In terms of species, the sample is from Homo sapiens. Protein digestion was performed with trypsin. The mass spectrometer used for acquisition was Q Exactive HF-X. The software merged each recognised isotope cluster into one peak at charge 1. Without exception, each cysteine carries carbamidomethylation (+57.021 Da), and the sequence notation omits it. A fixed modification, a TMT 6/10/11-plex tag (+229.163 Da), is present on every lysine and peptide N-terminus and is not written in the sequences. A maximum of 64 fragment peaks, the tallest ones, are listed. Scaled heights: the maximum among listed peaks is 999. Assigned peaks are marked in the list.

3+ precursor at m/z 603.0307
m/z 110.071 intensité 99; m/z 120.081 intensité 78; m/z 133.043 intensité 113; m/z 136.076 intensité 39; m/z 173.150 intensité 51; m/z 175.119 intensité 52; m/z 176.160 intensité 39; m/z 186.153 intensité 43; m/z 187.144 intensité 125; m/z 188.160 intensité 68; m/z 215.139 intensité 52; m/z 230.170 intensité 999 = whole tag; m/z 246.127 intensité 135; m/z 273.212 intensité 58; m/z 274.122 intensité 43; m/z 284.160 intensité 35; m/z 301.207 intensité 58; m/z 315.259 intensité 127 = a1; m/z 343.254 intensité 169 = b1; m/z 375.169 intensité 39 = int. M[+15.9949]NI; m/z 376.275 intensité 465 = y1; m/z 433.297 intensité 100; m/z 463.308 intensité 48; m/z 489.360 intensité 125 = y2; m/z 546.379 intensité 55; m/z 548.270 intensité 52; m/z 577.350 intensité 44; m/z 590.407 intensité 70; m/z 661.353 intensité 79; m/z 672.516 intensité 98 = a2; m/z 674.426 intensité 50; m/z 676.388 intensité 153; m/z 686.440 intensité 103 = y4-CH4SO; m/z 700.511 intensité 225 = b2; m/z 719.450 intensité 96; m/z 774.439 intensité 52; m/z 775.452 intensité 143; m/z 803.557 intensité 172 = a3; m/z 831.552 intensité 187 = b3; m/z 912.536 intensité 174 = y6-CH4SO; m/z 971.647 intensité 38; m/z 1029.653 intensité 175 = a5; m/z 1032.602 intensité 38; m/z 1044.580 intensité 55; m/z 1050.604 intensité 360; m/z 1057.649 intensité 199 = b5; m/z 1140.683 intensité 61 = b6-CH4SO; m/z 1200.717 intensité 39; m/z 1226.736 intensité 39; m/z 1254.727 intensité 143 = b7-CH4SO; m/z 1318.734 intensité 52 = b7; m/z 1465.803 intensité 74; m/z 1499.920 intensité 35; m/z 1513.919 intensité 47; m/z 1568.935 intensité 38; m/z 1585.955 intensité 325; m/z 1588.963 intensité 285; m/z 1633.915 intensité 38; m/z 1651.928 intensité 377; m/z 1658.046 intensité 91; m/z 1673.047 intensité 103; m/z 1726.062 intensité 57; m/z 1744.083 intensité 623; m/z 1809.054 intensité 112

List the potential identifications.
{"LKMPEM[+15.9949]NIK": "99%"}

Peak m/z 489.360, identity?
The annotation at m/z 489.360 is y2, which stands for the last 2 residues (IK), charge 1+.

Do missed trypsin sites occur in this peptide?
The enzyme failed to cut after K2, giving a count of 1.

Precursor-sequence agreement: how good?
Error -0.7 ppm vs. calculated m/z 603.0311.